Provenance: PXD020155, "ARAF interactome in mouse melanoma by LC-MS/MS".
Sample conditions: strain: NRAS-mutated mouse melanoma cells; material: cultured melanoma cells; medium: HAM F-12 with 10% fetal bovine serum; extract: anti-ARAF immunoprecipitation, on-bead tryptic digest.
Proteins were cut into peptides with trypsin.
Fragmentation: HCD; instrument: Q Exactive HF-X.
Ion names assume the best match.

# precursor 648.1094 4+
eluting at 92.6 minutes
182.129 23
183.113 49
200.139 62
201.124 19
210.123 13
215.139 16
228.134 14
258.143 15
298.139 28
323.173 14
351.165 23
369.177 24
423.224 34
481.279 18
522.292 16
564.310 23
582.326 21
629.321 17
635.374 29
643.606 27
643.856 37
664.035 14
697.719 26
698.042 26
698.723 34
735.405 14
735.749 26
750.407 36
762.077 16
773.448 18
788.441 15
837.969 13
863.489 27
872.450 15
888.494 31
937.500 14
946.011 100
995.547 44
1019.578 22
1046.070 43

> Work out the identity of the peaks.
y3 +FEK (423.224), y4 +V (522.292), y5 +L (635.374), y6 +D (750.407), y7 +I (863.489), y9 +GV (1019.578), y13(2+) (773.448), y14(2+) +E (837.969), y15(2+) +T (888.494), y16(2+) +D (946.011), y17(2+) +V (995.547), y17(3+) (664.035), y18(2+) +T (1046.070), y18(3+) (697.719), y19(3+) +L (735.405), b2 +QV (228.134), y2-18 (258.143), y16-17(2+) (937.500), b2-18 (210.123), b3-17 (298.139), b4-17 (369.177), b5-18 (481.279), b6-18 (582.326), a2 (200.139), precursor-18(4+) (643.606), precursor-17(4+) (643.856), int(TV-18) (183.113), int(TV) (201.124), int(LT) (215.139)

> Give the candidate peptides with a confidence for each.
QVSALTVDTEERLKGVIDLVFEK
How sure: 0.99

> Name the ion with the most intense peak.
The peak at m/z 946.011 comes from y16(2+), that is, the last 16 residues (DTEERLKGVIDLVFEK), charge 2+.

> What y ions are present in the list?
y3, y4, y5, y6, y7, y9, y13, y14, y15, y16, y17, y18 and y19.